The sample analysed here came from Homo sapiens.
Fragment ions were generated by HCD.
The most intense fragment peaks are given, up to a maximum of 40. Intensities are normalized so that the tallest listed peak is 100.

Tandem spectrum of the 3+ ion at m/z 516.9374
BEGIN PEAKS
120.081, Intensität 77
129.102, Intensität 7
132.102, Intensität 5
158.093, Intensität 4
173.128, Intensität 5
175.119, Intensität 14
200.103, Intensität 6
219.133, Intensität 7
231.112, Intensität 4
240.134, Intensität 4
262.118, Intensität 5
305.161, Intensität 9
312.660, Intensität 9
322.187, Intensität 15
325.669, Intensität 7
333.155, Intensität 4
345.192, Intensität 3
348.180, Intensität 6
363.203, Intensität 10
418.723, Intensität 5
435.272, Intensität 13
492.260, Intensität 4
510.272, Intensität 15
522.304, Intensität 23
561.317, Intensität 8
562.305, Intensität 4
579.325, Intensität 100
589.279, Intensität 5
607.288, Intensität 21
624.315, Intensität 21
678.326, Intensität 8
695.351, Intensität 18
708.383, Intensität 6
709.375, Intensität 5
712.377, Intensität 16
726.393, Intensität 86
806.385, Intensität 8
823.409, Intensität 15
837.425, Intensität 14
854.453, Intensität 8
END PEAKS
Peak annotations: 175.119 y(1) +R; 322.187 y(2) +F; 435.272 y(3) +L; 522.304 y(4) +S; 579.325 y(5) +G; 726.393 y(6) +F; 854.453 y(7) +Q; 363.203 b(3) +KSF; 510.272 b(4) +F; 624.315 b(5) +N; 312.660 b(5)^2; 695.351 b(6) +A; 348.180 b(6)^2; 823.409 b(7) +Q; 158.093 y(1)-NH3; 305.161 y(2)-NH3; 561.317 y(5)-H2O; 708.383 y(6)-H2O; 837.425 y(7)-NH3; 418.723 y(7)-H2O^2; 345.192 b(3)-H2O; 492.260 b(4)-H2O; 607.288 b(5)-NH3; 678.326 b(6)-NH3; 806.385 b(7)-NH3; 200.103 internal-AQ; 262.118 internal-FN; 333.155 internal-FNA; 120.081 imm F
Interpretation: KSFFNAQFGSLFR
Estimated probability: 99%
PTMs: none | Calculated monoisotopic mass: 1547.7885 Da | Precursor error: +1.2 ppm | Protein match: 5'-nucleotidase domain-containing protein 3 (NT5DC3, Q86UY8) | Organism: Homo sapiens